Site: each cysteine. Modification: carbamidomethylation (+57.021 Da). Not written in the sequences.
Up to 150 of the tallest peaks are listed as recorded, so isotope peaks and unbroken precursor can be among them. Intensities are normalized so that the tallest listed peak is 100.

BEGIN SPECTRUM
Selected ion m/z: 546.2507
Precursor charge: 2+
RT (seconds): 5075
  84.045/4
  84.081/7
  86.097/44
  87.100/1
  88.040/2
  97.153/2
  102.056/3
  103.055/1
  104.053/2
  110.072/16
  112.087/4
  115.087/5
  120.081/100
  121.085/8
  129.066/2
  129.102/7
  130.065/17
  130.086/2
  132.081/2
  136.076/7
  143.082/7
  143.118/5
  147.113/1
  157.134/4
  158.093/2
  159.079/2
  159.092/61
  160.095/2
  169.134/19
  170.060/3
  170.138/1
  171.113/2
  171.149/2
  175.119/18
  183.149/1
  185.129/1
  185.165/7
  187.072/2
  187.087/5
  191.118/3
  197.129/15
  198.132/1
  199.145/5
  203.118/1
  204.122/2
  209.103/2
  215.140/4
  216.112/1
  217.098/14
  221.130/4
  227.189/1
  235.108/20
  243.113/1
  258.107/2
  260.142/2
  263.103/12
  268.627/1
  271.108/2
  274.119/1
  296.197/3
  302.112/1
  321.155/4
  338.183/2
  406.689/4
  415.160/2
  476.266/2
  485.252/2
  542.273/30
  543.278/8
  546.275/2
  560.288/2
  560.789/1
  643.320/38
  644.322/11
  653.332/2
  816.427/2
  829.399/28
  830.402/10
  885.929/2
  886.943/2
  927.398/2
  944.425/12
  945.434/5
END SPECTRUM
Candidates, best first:
- FDWTGFYR - 99%
Modified residues: none | Formula: C54H66N12O13 | Monoisotopic mass: 1090.4872 Da | Intensity explained: 61% | Backbone bonds with an ion: 7 of 7 | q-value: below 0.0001 | Protein match: GAF domain-containing protein (Pden_2807, A1B5U7) | Protein positions: 39-46 | Neutral mass: 1090.487 Da | Residues the ladder does not order: none
Ion assignments: 175.119 = y1+ +R; 338.183 = y2+ +Y; 485.252 = y3+ +F; 542.273 = y4+ +G; 643.320 = y5+ +T; 829.399 = y6+ +W; 944.425 = y7+ +D; 263.103 = b2+ +FD; 158.093 = y1-NH3+; 321.155 = y2-NH3+; 406.689 = y6-NH3++; 927.398 = y7-NH3+; 235.108 = a2+; 159.079 = internal TG; 274.119 = internal DW-CO; 302.112 = internal DW; 88.040 = imm. D; 112.087 = imm. R-NH3; 120.081 = imm. F; 136.076 = imm. Y; 159.092 = imm. W; 121.085 = imm. F M+1; 160.095 = imm. W M+1; 543.278 = y4+ M+1; 644.322 = y5+ M+1; 830.402 = y6+ M+1; 945.434 = y7+ M+1

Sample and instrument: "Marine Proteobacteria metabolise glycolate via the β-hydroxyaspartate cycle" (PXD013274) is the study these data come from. Derived from Paracoccus denitrificans PD1222. Protein digestion was performed with trypsin. Which instrument? Q Exactive.